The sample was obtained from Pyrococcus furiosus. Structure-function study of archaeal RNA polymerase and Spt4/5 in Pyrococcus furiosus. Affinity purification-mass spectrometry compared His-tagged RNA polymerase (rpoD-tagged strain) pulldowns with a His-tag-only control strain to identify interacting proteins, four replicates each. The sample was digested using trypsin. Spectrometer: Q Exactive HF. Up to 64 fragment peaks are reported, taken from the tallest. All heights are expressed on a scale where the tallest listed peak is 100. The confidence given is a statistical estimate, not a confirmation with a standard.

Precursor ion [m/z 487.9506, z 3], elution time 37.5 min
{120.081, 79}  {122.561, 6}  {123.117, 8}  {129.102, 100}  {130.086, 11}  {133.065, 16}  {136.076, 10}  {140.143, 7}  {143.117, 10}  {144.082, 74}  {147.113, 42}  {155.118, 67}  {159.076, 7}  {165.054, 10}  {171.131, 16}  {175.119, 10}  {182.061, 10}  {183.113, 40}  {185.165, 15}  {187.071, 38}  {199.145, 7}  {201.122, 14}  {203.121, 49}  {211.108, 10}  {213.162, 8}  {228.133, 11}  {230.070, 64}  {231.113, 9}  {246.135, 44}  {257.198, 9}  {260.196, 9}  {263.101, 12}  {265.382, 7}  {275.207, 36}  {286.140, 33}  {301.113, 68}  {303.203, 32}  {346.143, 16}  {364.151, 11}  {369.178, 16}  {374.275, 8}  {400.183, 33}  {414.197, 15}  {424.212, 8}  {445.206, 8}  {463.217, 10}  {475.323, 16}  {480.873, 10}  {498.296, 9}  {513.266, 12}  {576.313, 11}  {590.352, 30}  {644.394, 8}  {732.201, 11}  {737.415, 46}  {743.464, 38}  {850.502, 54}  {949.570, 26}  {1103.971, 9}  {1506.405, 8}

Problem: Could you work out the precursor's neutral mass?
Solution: 1460.830 Da, i.e. (m/z − 1.00728) × 3.

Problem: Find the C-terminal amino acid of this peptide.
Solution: Lysine, K.

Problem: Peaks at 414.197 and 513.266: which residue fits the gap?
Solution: Taking the difference yields 99.069, in agreement with valine (V), residue mass 99.068.

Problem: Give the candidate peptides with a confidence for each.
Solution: LNDAVVLFDTVKK 0.99

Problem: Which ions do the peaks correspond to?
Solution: immonium F at 120.081; y1-H2O+ at 129.102; y1-NH3+ at 130.086; y1+ at 147.113; b2-NH3+ at 211.108; b2+ at 228.133; y2-H2O+ at 257.198; y2+ at 275.207; internal DAV at 286.140; internal NDA at 301.113; internal FDT at 364.151; y3+ at 374.275; internal NDAV at 400.183; b4+ at 414.197; internal FDTV at 463.217; y4+ at 475.323; b5+ at 513.266; y5+ at 590.352; y6+ at 737.415; y7+ at 850.502; y8+ at 949.570

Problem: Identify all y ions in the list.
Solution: y1, y2, y3, y4, y5, y6, y7 and y8.

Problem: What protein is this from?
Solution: Flavoprotein (PF0751, Q8U2S9), residues 47 to 59.

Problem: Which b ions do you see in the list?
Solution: b2, b4 and b5.

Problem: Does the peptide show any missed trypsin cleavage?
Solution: After K12; 1 in total.